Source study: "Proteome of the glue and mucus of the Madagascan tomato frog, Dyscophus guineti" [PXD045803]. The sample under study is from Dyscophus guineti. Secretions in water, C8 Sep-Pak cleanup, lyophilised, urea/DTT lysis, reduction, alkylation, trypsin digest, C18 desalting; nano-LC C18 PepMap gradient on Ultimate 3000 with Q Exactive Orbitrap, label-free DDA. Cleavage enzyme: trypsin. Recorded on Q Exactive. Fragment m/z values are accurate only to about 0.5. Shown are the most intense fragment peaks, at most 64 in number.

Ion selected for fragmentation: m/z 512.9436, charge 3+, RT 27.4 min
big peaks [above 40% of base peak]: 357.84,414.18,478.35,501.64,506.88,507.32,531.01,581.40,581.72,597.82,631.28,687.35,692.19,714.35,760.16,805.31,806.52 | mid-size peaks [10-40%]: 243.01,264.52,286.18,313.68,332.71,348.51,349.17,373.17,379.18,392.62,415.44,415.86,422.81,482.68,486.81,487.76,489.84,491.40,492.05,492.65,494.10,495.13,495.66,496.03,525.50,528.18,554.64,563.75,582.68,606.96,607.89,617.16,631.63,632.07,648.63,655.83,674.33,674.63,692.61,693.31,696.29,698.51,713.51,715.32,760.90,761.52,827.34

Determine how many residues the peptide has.
A total of 13 residues.

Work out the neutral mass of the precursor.
The calculation (m/z − 1.00728) × 3 returns 1535.809 Da.

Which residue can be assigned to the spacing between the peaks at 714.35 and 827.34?
With a residue mass of 113.08, leucine or isoleucine (L/I) matches the gap of 112.99.

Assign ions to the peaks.
357.84	y6++
414.18	y7++
487.76	y8++
507.32	parent-H2O+++
581.72	y10++ or b10++
617.16	y5
631.28	y11++
714.35	y6
715.32	y6 isotope
827.34	y7

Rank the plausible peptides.
QFVTSFLPNKNNK (99%)